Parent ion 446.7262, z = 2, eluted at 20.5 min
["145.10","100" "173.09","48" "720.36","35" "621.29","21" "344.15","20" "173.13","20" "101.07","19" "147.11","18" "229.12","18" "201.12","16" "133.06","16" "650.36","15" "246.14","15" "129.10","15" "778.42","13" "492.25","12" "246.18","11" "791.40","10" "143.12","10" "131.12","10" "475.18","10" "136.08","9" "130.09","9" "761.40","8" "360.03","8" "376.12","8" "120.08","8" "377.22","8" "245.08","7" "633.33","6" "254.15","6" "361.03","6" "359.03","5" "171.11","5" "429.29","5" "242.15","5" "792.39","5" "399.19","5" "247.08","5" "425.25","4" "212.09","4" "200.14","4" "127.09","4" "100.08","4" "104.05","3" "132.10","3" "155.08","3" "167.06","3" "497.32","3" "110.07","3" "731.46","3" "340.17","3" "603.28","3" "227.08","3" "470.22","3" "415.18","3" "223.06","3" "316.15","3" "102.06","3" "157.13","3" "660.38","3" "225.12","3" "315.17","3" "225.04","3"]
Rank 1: TAVEDMVK, 0.99
Mods: none
Elemental formula: C37H65N9O14S
Calculated monoisotopic mass: 891.4372 Da
Mass error: +0.8 ppm
Intensity explained: 63%
Bonds covered: 7 of 7
Residues the ladder does not order: none
What each peak is:
["145.10","100" [a2] "173.09","48" [b2] "720.36","35" [y6] "621.29","21" [y5] "344.15","20" [int VED] "173.13","20" [?] "101.07","19" [?] "147.11","18" [y1] "229.12","18" [int VE] "201.12","16" [int VE-CO] "133.06","16" [?] "650.36","15" [?] "246.14","15" [?] "129.10","15" [y1-H2O] "778.42","13" [?] "492.25","12" [y4] "246.18","11" [y2] "791.40","10" [y7] "143.12","10" [int AV-CO] "131.12","10" [?] "475.18","10" [int VEDM] "136.08","9" [?] "130.09","9" [y1-NH3] "761.40","8" [?] "360.03","8" [?] "376.12","8" [int EDM] "120.08","8" [?] "377.22","8" [y3] "245.08","7" [int ED] "633.33","6" [?] "254.15","6" [b3-H2O] "361.03","6" [?] "359.03","5" [?] "171.11","5" [int AV] "429.29","5" [?] "242.15","5" [?] "792.39","5" [?] "399.19","5" [?] "247.08","5" [int DM] "425.25","4" [?] "212.09","4" [?] "200.14","4" [?] "127.09","4" [?] "100.08","4" [?] "104.05","3" [immonium M] "132.10","3" [?] "155.08","3" [b2-H2O] "167.06","3" [?] "497.32","3" [?] "110.07","3" [?] "731.46","3" [?] "340.17","3" [?] "603.28","3" [y5-H2O] "227.08","3" [?] "470.22","3" [?] "415.18","3" [int AVED] "223.06","3" [?] "316.15","3" [?] "102.06","3" [immonium E] "157.13","3" [?] "660.38","3" [?] "225.12","3" [?] "315.17","3" [?] "225.04","3" [?]]

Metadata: enzyme=trypsin. Spectra were acquired by HCD fragmentation; the instrument was Q Exactive HF.